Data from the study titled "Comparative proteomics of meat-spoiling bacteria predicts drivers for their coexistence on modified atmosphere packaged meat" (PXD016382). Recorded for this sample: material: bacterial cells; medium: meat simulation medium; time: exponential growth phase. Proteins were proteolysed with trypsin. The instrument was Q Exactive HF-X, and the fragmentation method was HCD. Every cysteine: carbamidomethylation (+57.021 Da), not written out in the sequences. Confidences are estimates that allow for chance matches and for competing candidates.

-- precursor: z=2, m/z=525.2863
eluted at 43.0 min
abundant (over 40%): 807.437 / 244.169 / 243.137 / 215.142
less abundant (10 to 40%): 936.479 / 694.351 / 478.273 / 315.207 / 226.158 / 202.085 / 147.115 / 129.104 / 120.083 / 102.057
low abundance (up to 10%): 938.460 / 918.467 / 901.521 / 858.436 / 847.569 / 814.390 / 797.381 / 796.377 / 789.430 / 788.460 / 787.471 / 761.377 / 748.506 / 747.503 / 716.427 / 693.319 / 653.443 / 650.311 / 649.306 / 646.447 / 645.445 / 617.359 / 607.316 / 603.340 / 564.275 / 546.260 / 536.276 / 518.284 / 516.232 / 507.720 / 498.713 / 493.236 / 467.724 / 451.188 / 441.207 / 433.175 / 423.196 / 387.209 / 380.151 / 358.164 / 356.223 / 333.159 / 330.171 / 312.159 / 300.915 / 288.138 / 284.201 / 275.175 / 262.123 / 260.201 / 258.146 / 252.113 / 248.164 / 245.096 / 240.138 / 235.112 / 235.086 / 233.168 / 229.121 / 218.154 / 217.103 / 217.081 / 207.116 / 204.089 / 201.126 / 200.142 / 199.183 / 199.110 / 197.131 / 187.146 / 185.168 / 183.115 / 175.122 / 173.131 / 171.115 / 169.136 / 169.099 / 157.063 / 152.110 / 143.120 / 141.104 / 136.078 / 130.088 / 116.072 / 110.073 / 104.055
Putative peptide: LELSEYAPK
Posterior probability: 0.99
Molecular formula: C48H76N10O16 | Monoisotopic mass: 1048.5441 Da | Backbone bonds with an ion: 8 of 8 | Residues the ladder does not order: none
Explained peaks: y1 147.115; y2 244.169; y3 315.207; y4 478.273; y5 607.316; y6 694.351; y7 807.437; y8 936.479; b2 243.137; b3 356.223; y1-18 129.104; y1-17 130.088; y2-18 226.158; y7-18 789.430; y8-18 918.467; a2 215.142; int. AP-28 141.104; int. AP 169.099; int. LS-28 173.131; int. LS-18 183.115; int. LS 201.126; int. YA-28 207.116; int. YA 235.112; int. ELS-18 312.159; int. ELS 330.171; int. SEY 380.151; int. SEYA 451.188; int. LSEY 493.236; E immonium 102.057; Y immonium 136.078